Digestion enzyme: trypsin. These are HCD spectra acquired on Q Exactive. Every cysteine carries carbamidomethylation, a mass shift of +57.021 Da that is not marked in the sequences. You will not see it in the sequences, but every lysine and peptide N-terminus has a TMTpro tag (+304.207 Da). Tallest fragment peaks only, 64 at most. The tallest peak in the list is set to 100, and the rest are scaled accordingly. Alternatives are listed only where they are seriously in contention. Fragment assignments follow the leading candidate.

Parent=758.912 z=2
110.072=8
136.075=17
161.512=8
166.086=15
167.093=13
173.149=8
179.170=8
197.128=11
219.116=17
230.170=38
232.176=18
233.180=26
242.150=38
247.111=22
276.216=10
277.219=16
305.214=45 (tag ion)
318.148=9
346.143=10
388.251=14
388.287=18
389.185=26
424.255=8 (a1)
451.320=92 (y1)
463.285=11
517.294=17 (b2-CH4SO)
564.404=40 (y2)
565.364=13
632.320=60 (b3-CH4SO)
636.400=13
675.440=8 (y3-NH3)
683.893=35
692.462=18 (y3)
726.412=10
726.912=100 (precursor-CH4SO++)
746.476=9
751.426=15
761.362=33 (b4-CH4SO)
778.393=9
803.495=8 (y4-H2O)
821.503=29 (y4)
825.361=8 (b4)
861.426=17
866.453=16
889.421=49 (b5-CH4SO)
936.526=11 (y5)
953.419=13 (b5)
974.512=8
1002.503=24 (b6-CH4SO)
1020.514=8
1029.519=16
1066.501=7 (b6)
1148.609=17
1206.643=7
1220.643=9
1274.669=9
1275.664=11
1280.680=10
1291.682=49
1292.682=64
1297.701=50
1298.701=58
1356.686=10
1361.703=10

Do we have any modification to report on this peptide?
Modified: yes (oxidation on M1).

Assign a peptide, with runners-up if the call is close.
M[Oxidation]EDEQLK (high)

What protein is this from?
Copper chaperone for superoxide dismutase (CCS, O14618), residues 183 to 189.

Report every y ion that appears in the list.
y1, y2, y3, y4 and y5.

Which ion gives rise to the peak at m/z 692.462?
That peak, m/z 692.462, is y3: the last 3 residues (QLK), charge 1+.

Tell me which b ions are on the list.
b4, b5 and b6.